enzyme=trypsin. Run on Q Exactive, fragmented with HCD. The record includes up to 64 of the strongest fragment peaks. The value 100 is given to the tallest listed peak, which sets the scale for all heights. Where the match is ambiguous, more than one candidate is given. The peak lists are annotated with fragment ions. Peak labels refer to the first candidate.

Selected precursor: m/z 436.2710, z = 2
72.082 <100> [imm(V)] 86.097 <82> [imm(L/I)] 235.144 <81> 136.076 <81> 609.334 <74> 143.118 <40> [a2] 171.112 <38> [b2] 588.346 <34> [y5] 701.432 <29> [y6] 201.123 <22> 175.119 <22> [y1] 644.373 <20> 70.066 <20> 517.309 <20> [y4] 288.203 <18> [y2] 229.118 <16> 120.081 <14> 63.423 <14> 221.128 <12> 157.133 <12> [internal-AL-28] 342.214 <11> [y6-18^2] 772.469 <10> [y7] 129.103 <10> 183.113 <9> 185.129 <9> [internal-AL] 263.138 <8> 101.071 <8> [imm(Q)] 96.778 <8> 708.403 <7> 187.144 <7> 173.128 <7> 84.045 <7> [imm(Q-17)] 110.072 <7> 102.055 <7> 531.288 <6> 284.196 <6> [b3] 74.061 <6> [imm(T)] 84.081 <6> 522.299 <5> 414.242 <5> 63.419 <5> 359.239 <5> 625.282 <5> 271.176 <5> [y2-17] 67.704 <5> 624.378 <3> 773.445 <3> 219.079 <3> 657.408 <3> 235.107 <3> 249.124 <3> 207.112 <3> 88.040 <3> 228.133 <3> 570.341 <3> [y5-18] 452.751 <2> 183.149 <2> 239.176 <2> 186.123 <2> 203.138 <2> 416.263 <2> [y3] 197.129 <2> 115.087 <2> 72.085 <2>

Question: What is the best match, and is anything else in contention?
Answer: {"VALATQLR": "confident"}

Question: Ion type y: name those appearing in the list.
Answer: y1, y2, y3, y4, y5, y6 and y7.

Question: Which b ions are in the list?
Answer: b2 and b3.

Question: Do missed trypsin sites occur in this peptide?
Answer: Count: 0.

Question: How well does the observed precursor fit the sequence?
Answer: -1.4 ppm, based on a calculated m/z of 436.2716.